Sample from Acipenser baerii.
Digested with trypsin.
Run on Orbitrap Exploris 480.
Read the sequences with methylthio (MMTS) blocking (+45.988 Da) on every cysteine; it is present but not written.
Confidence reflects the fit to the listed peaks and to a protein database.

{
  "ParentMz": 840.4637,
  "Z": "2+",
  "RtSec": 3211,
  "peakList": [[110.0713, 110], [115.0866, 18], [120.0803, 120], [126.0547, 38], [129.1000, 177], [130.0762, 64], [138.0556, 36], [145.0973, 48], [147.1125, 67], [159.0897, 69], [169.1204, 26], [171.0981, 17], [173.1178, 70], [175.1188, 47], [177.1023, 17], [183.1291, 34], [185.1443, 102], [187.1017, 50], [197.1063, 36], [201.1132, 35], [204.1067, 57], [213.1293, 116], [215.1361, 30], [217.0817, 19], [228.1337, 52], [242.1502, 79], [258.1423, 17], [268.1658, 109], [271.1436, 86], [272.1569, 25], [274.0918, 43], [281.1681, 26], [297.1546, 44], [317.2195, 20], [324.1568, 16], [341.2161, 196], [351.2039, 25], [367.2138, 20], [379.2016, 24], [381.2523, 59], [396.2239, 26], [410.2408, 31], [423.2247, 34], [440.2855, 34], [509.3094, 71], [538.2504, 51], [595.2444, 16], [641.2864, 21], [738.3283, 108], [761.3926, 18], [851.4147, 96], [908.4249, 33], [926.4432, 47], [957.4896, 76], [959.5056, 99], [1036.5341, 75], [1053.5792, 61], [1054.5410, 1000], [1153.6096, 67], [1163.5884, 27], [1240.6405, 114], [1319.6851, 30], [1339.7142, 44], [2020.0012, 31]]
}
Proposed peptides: {"VLQVSVPPEVDAELGK": "90%"}
Modifications: none | Molecular formula: C75H126N18O25 | Calculated monoisotopic mass: 1678.9142 Da | Precursor error: -0.8 ppm | Intensity explained: 42% | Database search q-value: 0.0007 | Cleavage: one end was not made by the enzyme | Residues the ladder does not order: V1-Q3, P8-E13, L14-G15
Interpreted peaks: {"147.1125": "y1", "317.2195": "y3", "324.1568": "internal-PPE", "341.2161": "b3", "423.2247": "internal-VPPE", "440.2855": "b4", "509.3094": "b5-H2O", "538.2504": "internal-PPEVD", "957.4896": "y9", "1036.5341": "y10-H2O", "1054.5410": "y10", "1153.6096": "y11", "1240.6405": "y12", "1339.7142": "y13"}